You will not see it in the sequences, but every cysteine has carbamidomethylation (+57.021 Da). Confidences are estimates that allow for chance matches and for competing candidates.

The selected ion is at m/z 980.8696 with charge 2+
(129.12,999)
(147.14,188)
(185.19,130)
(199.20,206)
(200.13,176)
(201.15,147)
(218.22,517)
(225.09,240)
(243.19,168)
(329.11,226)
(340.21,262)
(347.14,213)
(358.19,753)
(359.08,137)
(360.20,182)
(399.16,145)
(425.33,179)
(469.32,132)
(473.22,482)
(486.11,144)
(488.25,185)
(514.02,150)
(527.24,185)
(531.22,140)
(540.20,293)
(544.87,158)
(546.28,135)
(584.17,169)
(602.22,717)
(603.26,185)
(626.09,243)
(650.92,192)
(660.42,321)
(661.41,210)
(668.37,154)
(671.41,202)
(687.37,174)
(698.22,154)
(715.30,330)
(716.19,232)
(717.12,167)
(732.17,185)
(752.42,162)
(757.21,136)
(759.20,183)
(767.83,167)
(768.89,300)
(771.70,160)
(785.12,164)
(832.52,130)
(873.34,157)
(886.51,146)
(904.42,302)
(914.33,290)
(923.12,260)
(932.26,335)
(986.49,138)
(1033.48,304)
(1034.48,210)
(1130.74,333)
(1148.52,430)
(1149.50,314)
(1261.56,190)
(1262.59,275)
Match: GGKDDEIDEEDDS[+79.9663]EEAK
Confidence in the match: 99%
PTMs: phosphorylation on S13
Precursor error: +7.1 ppm
Cleavages seen: 9 of 16
Organism: Saccharomyces cerevisiae
Fragment ions: [(129.12, "y1-18"), (147.14, "y1"), (218.22, "y2"), (225.09, "b3-18"), (243.19, "b3"), (340.21, "b4-18"), (347.14, "y3"), (358.19, "b4"), (359.08, "b4 M+1"), (473.22, "b5"), (544.87, "b10^2+"), (584.17, "b6-18"), (602.22, "b6"), (603.26, "b6 M+1"), (687.37, "a7"), (698.22, "b7-17"), (715.30, "b7"), (873.34, "y7"), (904.42, "y8-98"), (932.26, "parent-98^2+"), (1033.48, "y9-98"), (1034.48, "y9-98 M+1"), (1148.52, "y10-98"), (1149.50, "y10-98 M+1"), (1261.56, "y11-98")]

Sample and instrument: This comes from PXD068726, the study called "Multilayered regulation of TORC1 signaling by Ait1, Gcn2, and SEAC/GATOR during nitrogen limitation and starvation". Organism: Saccharomyces cerevisiae. Proteins were cut into peptides with trypsin. The instrument used was Orbitrap Fusion Lumos. The fragment scans are low resolution (about ±0.5 m/z).